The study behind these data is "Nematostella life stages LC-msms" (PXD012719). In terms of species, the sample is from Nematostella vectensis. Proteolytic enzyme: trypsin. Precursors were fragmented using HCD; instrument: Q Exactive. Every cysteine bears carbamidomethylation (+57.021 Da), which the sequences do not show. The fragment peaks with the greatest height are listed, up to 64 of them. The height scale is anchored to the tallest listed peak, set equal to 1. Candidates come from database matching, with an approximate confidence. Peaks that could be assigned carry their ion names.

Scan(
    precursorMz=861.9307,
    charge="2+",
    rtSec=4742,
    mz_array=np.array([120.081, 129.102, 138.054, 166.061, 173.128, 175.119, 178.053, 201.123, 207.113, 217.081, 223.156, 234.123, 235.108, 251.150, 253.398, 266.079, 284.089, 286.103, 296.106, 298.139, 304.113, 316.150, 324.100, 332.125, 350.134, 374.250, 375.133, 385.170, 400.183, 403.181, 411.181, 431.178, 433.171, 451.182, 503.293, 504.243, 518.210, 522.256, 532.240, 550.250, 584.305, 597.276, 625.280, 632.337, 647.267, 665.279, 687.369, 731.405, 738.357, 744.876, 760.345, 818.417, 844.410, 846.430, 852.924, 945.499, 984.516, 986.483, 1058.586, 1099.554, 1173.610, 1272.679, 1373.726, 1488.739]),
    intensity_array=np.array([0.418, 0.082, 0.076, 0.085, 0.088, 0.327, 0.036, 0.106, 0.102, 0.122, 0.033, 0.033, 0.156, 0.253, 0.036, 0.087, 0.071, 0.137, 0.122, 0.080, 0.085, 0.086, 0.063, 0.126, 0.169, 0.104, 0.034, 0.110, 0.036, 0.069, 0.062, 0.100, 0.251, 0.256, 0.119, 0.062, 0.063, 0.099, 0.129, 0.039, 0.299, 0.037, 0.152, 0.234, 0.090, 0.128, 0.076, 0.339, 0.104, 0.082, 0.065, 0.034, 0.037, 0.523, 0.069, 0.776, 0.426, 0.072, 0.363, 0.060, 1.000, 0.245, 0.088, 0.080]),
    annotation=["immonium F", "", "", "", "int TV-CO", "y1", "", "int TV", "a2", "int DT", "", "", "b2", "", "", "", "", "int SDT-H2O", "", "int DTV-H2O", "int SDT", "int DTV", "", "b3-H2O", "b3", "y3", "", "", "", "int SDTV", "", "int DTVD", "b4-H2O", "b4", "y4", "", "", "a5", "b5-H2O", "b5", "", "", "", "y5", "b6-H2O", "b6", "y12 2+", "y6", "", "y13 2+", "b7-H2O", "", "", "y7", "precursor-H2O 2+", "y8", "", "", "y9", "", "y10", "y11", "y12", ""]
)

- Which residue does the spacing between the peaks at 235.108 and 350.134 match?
  Observed difference: 115.026. Matching residue: aspartate (D). Residue mass: 115.027.

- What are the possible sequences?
  FSDTVDIVDVEEAKR
Assignment confidence: secure